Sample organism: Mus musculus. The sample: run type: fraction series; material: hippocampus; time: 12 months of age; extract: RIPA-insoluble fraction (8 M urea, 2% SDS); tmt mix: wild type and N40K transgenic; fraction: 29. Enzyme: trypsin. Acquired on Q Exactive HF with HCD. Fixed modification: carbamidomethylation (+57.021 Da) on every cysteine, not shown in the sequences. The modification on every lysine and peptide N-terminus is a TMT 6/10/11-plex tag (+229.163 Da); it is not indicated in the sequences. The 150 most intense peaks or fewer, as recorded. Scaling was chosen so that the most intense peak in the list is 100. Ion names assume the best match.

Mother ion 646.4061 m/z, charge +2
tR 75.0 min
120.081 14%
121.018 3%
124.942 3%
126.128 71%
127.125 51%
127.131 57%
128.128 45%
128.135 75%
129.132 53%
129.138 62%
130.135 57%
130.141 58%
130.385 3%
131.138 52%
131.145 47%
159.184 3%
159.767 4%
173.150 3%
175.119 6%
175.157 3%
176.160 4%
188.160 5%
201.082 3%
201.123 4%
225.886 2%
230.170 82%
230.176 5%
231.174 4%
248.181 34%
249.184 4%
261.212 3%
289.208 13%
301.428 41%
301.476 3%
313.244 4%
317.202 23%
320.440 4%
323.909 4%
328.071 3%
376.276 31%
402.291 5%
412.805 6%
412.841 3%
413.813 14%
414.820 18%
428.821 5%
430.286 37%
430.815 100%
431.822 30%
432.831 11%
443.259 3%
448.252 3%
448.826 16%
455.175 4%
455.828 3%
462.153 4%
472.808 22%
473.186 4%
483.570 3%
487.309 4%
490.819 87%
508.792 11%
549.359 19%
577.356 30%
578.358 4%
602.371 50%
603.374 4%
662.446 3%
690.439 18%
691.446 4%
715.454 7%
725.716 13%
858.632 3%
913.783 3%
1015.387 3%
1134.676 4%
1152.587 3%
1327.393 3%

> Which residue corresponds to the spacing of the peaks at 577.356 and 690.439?
The peaks are 113.083 apart, matching leucine or isoleucine (L/I) with residue mass 113.084.

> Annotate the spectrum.
y1 +K at 376.28, y3 +PE at 602.37, y4 +L at 715.45, b1 +S at 317.20, b2 +L at 430.29, b3 +F at 577.36, b4 +L at 690.44, y2-H2O at 487.31, a1 at 289.21, a2 at 402.29, a3 at 549.36, a4 at 662.45, immonium F at 120.08, tag ion at 230.17, tag reporter at 126.13, tag reporter at 127.13, tag reporter at 127.13, tag reporter at 128.13, tag reporter at 128.14, tag reporter at 129.13, tag reporter at 129.14, tag reporter at 130.14, tag reporter at 130.14, tag reporter at 131.14, tag reporter at 131.15, tag ion+i at 231.17, b3+i at 578.36, y3+i at 603.37, b4+i at 691.45

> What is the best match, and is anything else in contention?
SLFLPEK, good, 85%

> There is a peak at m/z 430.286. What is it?
m/z 430.286 is due to b2, that is, the first 2 residues (SL), charge 1+.

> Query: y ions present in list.
y1, y3 and y4.

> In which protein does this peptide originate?
Sulfhydryl oxidase 2 (Qsox2, Q3TMX7), residues 290 to 296.